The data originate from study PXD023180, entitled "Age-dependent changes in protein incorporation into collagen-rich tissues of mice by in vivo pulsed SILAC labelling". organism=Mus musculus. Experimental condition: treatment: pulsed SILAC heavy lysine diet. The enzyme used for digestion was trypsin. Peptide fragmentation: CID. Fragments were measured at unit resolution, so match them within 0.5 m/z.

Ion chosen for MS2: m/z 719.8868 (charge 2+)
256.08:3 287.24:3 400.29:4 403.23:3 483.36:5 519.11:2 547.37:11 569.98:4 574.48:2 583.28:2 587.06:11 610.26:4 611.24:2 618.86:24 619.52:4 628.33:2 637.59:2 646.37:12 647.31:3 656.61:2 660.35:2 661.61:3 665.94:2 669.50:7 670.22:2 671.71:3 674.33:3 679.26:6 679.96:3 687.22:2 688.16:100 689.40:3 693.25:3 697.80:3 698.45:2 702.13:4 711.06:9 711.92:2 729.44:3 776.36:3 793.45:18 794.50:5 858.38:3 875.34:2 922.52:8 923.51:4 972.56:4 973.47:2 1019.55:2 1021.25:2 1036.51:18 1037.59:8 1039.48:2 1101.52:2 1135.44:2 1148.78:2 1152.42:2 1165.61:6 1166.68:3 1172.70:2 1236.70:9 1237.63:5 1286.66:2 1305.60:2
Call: TTAENEFVM[Oxidation]LK[Label:13C(6)]K[Label:13C(6)]
Confidence in the match: secure
Close rivals: none close
PTMs: oxidation on M9, a heavy SILAC label on K11 and a heavy SILAC label on K12 | Molecular formula: C50[13C]12H103N15O21S | Monoisotopic mass: 1437.7576 Da | Bond coverage: 11 of 11 | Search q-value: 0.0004
Identified fragments:
287.24 → y2
400.29 → y3
547.37 → y4
646.37 → y5
793.45 → y6
922.52 → y7
1036.51 → y8
1165.61 → y9
583.28 → y9^2
1236.70 → y10
618.86 → y10^2
669.50 → y11^2
403.23 → b4
1039.48 → b9
1152.42 → b10
1286.66 → b11
1019.55 → y8-NH3
256.08 → b3-H2O
875.34 → b8-NH3
1135.44 → b10-NH3
711.06 → prec-H2O^2
647.31 → y5 iso1
794.50 → y6 iso1
923.51 → y7 iso1
1037.59 → y8 iso1
1166.68 → y9 iso1
1237.63 → y10 iso1